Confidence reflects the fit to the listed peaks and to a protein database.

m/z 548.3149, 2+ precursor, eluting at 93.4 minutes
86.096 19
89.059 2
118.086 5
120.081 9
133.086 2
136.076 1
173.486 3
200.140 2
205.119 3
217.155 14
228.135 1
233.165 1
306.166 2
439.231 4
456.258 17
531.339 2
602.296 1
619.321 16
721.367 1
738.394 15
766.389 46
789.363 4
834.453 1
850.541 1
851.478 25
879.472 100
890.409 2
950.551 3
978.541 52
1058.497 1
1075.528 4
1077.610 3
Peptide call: RLADYFIVV (prob. 99%)
PTMs: none
Error: +2.6 ppm
Matched intensity: 91%
Cleavages seen: 5 of 8
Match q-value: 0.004
Stretches of unproven order: R1-D4
Peak annotations: 86.096: immonium L/I | 118.086: y1 | 120.081: immonium F | 136.076: immonium Y | 217.155: y2 | 439.231: b4-NH3 | 456.258: b4 | 602.296: b5-NH3 | 619.321: b5 | 738.394: a6 | 766.389: b6 | 851.478: a7 | 879.472: b7 | 950.551: a8 | 978.541: b8

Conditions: Derived from Homo sapiens. Sample details: run type: fraction series; strain: SK-N-MC expressing HLA-A*02:01; material: cells; health: Ewing sarcoma; treatment: untreated; extract: HLA class I peptides (bb7.2 immunoprecipitation); fraction: 7. Enzyme field: none; sample not digested. The peptides were measured on Orbitrap Fusion.